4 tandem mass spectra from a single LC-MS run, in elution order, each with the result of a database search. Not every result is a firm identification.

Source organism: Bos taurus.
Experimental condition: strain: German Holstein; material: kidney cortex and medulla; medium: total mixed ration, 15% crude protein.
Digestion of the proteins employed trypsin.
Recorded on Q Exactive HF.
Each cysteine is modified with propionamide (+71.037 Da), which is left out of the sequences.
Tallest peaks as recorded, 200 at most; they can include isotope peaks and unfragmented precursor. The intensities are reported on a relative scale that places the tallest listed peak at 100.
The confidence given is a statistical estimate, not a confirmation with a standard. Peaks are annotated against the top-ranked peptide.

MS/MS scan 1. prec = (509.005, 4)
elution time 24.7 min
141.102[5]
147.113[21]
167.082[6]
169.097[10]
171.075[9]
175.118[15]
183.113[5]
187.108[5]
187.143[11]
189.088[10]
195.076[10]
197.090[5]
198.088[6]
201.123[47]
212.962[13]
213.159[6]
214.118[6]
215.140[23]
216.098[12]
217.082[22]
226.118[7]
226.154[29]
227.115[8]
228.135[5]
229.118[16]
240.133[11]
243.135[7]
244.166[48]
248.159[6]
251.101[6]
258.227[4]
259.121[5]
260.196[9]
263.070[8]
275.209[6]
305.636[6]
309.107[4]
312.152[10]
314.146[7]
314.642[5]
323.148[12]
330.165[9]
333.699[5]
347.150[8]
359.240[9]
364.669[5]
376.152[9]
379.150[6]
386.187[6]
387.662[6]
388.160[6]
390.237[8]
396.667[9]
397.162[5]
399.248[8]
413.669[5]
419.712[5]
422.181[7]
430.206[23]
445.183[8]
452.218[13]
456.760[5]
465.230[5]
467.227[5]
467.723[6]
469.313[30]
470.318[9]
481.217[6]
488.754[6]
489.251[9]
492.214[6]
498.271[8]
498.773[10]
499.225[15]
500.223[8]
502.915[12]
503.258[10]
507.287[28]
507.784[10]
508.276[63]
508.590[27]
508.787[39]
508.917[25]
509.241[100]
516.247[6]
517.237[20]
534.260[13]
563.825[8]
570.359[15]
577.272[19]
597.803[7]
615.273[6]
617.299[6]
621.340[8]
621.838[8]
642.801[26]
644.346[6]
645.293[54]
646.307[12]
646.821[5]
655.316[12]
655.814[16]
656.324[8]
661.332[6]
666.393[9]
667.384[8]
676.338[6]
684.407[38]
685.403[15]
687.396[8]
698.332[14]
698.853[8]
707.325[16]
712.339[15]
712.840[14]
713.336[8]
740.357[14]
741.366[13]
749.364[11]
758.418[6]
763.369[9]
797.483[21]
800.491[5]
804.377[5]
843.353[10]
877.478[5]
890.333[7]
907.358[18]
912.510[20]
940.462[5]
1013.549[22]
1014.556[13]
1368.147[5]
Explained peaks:
147.113	y1+ +K
244.166	y2+ +P
469.313	y4+ +PK
570.359	y5+ +T
684.407	y6+ +N
797.483	y7+ +I
399.248	y7++
912.510	y8+ +D
456.760	y8++
1013.549	y9+ +T
507.287	y9++
563.825	y10++ +I
621.340	y11++ +D
430.206	b4+
517.237	b5+ +S
259.121	b5++
645.293	b6+ +Q
323.148	b6++
396.667	b7++ +M(+15.99)
907.358	b8+ +D
226.154	y2-H2O+
666.393	y6-H2O+
667.384	y6-NH3+
333.699	y6-H2O++
390.237	y7-H2O++
498.271	y9-H2O++
498.773	y9-NH3++
499.225	b5-H2O+
314.146	b6-H2O++
314.642	b6-NH3++
387.662	b7-H2O++
388.160	b7-NH3++
843.353	b8-CH4SO+
890.333	b8-NH3+
445.183	b8-H2O++
617.299	a6+
187.143	internal-IT-CO
189.088	internal-SE-CO
198.088	internal-SQ-H2O
201.123	internal-DI-CO
215.140	internal-IT
216.098	internal-SQ
217.082	internal-SE
228.135	internal-IN
229.118	internal-DI
263.070	internal-M(+15.99)D
330.165	internal-DIT
376.152	internal-M(+15.99)DI
470.318	y4+ isotope
621.838	y11++ isotope
1014.556	y9+ isotope
Candidate sequences:
- GRSESQM(+15.99)DITDINTPKPK: 99%
Share of listed intensity explained: 46%

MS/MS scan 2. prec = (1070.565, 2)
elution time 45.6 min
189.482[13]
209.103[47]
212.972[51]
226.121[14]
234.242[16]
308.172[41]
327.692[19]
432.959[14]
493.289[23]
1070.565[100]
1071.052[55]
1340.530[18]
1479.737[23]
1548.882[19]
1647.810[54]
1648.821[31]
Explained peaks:
1479.737	y14+
209.103	b2+ +AH
308.172	b3+ +V
493.289	b5+ +GK
1070.565	precursor++
Candidate sequences:
- AHVGKPAPEFQATAVVDGAFK: 60%

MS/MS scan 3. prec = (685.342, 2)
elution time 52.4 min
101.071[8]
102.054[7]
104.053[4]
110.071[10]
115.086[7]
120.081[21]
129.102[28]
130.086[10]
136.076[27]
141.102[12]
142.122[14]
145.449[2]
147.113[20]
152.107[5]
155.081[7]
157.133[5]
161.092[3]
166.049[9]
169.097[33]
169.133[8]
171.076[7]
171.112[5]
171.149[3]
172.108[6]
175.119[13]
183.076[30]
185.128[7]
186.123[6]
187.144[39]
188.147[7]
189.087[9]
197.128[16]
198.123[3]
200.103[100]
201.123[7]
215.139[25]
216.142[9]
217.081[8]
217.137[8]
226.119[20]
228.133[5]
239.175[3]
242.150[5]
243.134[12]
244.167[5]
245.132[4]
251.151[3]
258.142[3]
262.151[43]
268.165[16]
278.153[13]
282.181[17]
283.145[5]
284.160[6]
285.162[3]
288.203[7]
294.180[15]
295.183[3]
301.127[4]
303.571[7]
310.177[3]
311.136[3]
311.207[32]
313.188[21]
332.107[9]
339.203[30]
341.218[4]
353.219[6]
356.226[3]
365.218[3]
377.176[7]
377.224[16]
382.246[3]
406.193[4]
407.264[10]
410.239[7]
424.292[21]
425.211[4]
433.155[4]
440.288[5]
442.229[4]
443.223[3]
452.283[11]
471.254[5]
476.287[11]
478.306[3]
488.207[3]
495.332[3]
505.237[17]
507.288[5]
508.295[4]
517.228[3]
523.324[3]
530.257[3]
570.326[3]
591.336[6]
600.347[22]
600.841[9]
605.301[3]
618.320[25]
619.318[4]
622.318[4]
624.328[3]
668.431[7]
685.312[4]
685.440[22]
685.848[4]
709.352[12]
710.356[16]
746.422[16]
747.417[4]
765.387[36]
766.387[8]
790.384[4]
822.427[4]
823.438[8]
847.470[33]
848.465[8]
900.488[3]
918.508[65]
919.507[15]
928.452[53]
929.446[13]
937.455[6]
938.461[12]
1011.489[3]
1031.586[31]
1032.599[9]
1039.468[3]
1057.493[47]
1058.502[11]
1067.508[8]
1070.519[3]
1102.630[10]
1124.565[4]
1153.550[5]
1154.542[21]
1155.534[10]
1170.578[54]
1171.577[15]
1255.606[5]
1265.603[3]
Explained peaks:
175.119	y1+ +R
262.151	y2+ +S
377.176	y3+ +D
505.237	y4+ +Q
618.320	y5+ +I
765.387	y6+ +F
928.452	y7+ +Y
1057.493	y8+ +E
1170.578	y9+ +L
200.103	b2+ +AQ
313.188	b3+ +L
442.229	b4+ +E
488.207	y4-NH3+
1153.550	y9-NH3+
183.076	b2-NH3+
172.108	a2+
101.071	imm(Q)
102.054	imm(E)
120.081	imm(F)
136.076	imm(Y)
766.387	y6+ isotope
1058.502	y8+ isotope
1171.577	y9+ isotope
Candidate sequences:
- AQLEYFIQDSR: 99%
Share of listed intensity explained: 33%
Likely also present: LGPALATGNVVVMK (2+), giving y1+ 147.113, b2+ 171.112, b3+ 268.165, y2+ 278.153, b4+ 339.203, y3+ 377.224, b5+ 452.283, y4+ 476.287, b6+ 523.324, y7+ 746.422, y8+ 847.470, y9+ 918.508, y10+ 1031.586, y11+ 1102.630

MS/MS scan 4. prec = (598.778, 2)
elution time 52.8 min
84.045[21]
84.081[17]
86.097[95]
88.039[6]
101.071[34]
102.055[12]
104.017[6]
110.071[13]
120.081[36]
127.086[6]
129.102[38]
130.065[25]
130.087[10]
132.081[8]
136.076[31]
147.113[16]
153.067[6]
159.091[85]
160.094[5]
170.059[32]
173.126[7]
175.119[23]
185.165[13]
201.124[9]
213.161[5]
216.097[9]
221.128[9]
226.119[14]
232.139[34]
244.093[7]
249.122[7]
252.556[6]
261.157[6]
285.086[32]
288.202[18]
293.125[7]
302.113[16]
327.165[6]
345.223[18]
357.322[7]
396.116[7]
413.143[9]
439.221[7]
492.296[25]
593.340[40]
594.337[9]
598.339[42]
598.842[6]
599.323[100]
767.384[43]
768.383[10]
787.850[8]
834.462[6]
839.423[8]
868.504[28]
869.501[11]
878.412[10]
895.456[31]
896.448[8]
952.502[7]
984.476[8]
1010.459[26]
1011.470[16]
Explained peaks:
175.119	y1+ +R
232.139	y2+ +G
345.223	y3+ +L
492.296	y4+ +F
593.340	y5+ +T
767.384	y6+ +C
895.456	y7+ +Q
1010.459	y8+ +D
302.113	b2+ +WD
878.412	y7-NH3+
439.221	y7-H2O++
413.143	b3-NH3+
216.097	internal-DQ-CO
221.128	internal-TF-CO
244.093	internal-DQ
249.122	internal-TF
261.157	internal-FL
84.045	imm(Q-NH3)
86.097	imm(L/I)
88.039	imm(D)
101.071	imm(Q)
120.081	imm(F)
159.091	imm(W)
160.094	imm(W) isotope
768.383	y6+ isotope
1011.470	y8+ isotope
Candidate sequences:
- WDQCTFLGR: 99%
Share of listed intensity explained: 52%